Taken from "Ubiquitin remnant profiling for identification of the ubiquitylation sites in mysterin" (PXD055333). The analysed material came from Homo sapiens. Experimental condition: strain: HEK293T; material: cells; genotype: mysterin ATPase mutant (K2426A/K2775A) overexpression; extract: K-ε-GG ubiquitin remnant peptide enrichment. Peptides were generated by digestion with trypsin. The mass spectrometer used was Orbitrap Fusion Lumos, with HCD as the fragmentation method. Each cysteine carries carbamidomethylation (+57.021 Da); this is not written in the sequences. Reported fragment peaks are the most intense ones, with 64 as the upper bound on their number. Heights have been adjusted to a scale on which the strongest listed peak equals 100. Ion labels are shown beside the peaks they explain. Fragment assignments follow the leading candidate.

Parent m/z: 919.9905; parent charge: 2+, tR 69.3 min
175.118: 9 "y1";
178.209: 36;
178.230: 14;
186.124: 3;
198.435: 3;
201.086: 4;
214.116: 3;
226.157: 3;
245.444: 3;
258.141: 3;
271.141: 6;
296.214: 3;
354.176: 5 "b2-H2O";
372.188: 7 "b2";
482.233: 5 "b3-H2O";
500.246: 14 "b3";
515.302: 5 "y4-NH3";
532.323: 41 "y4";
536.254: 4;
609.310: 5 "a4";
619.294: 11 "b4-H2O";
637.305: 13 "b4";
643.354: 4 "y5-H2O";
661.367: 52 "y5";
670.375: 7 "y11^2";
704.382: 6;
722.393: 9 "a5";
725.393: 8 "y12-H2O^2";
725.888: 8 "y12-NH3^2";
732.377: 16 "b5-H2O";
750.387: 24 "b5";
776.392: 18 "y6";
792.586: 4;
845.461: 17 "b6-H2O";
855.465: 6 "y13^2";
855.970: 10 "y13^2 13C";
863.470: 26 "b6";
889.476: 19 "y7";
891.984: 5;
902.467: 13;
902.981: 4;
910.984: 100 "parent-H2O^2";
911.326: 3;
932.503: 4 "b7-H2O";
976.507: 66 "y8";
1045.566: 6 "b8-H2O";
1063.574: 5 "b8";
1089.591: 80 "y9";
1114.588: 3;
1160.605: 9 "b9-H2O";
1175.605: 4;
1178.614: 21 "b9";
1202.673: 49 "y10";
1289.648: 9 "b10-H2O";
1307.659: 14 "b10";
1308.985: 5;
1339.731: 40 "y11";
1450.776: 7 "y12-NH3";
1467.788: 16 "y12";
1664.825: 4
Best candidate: EK(gg)QHLLSIDEPLFR
Confidence: 99%
Could also be: none in contention
Mods: a diglycine remnant of ubiquitin on K2 | Formula: C82H131N23O25 | Calculated monoisotopic mass: 1837.9686 Da | Mass error: -1.2 ppm | Share of listed intensity explained: 85% | Bonds covered: 11 of 13 | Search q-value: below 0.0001 | From protein: E3 ubiquitin-protein ligase RNF213 (RNF213, Q63HN8) | Protein's organism: Homo sapiens | Measured neutral mass: 1837.966 Da | Order taken from the database: P11-F13